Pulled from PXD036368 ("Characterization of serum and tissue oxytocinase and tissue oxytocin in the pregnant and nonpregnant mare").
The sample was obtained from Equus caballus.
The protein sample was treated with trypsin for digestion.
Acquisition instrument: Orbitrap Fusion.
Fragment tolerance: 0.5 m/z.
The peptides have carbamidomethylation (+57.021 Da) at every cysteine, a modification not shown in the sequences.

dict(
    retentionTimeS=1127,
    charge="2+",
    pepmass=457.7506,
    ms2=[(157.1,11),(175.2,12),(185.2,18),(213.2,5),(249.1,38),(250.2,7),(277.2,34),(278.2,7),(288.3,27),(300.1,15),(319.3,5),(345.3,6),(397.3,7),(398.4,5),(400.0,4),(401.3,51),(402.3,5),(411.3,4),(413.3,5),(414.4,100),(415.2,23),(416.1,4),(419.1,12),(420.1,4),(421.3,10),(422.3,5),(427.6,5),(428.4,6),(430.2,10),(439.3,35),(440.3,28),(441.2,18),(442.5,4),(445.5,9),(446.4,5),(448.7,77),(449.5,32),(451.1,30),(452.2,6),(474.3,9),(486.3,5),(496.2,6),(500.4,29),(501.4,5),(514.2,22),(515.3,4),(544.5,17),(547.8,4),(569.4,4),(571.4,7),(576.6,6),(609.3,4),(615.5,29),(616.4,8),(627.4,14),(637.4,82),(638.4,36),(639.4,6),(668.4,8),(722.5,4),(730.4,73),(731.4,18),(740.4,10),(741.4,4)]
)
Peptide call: SPDDVLIR (prob. 0.99)
Chemical formula: C39H67N11O14
Monoisotopic mass: 913.4869 Da
Precursor error: -0.3 ppm
Backbone bonds with an ion: 7 of 7
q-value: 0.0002
Neutral mass: 913.487 Da
Stretches of unproven order: none
Fragment ions:
157.1	a2 or y1-H2O
175.2	y1
185.2	b2
288.3	y2
300.1	b3
397.3	b4-H2O
401.3	y3
402.3	y3 13C
414.4	y7++
415.2	b4
416.1	b4 13C
448.7	parent-H2O++
486.3	a5
496.2	b5-H2O
500.4	y4
501.4	y4 13C
514.2	b5
515.3	b5 13C
609.3	b6-H2O
615.5	y5
616.4	y5 13C
627.4	b6
722.5	b7-H2O
730.4	y6
731.4	y6 13C
740.4	b7
741.4	b7 13C